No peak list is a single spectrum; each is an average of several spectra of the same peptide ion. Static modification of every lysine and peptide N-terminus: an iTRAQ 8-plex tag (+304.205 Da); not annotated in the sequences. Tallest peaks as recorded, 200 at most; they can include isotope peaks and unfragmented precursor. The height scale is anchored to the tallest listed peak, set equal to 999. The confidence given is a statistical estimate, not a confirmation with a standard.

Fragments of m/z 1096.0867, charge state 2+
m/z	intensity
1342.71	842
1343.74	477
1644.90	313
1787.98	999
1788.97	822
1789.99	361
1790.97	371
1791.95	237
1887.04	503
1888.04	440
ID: VGSGPFPTENLGTGGDLLR [60%]
Labelled peaks:
| m/z | ion |
|---|---|
| 1342.71 | y13+ |
| 1787.98 | y18+ |
| 1887.04 | b17-NH3+ |
| 1343.74 | y13+ isotope |
| 1788.97 | y18+ isotope |
| 1888.04 | b17-NH3+ isotope |

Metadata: Organism of origin: Arabidopsis thaliana. Fragment ions were generated by CID. Fragment tolerance: 0.5 m/z.